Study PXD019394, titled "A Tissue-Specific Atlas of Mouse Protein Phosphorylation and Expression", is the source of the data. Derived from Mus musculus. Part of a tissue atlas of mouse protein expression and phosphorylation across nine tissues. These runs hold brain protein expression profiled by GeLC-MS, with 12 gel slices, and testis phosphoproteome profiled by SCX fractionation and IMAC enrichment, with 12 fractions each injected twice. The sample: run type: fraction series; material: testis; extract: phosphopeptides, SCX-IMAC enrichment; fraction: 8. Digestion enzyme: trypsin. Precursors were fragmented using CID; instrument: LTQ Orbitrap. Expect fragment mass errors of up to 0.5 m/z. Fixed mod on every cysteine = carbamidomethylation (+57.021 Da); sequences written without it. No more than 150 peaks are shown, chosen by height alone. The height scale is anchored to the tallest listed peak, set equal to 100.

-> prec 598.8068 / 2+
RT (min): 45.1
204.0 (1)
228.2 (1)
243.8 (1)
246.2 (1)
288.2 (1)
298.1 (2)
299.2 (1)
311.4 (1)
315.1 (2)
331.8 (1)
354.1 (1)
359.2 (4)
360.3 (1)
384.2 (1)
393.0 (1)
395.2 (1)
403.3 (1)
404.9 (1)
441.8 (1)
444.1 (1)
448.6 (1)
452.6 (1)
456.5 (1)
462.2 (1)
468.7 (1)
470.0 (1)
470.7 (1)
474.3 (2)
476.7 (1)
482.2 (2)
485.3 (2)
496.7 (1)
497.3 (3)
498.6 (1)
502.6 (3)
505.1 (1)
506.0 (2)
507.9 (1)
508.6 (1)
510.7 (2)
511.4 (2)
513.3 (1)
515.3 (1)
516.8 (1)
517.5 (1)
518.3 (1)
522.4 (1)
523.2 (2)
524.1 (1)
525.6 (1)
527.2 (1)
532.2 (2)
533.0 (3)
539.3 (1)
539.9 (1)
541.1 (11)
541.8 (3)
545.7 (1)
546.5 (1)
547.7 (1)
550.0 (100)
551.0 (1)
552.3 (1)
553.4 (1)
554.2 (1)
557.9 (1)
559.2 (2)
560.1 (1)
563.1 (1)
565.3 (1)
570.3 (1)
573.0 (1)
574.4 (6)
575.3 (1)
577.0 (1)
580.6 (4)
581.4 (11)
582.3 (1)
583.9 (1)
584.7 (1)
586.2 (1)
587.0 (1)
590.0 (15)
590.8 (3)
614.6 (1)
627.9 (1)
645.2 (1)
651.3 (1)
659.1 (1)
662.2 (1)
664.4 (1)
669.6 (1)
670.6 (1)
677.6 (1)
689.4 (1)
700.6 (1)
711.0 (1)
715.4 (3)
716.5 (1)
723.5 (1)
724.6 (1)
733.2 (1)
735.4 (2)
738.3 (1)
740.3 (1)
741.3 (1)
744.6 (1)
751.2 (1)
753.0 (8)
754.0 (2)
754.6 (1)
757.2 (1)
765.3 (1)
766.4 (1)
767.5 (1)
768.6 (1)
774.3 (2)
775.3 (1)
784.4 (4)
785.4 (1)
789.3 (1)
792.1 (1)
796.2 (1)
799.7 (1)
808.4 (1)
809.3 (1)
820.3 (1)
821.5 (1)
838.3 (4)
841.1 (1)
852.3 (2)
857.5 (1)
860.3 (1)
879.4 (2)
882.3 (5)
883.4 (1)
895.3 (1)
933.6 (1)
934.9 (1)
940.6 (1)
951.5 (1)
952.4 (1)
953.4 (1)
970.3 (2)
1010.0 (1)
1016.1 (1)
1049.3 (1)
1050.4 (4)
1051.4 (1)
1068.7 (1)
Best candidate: WQS[Phospho]LKDLVK - confident, 99%
Molecular formula: C52H86N13O17P | Monoisotopic mass: 1195.6002 Da | Explained intensity: 48% | Protein: Heterogeneous nuclear ribonucleoprotein M (Hnrnpm, Q9D0E1) | Organism: Mus musculus
What each peak is:
m/z 298.1: b(2)-NH3+
m/z 359.2: y(3)+
m/z 360.3: y(3)+ iso1
m/z 474.3: y(4)+
m/z 550.0: parent-H3PO4++
m/z 590.0: parent-H2O++
m/z 715.4: y(6)+
m/z 716.5: y(6)+ iso1
m/z 784.4: y(7)-H3PO4+
m/z 785.4: y(7)-H3PO4+ iso1
m/z 838.3: b(6)+
m/z 882.3: y(7)+
m/z 883.4: y(7)+ iso1
m/z 1050.4: b(8)+
m/z 1051.4: b(8)+ iso1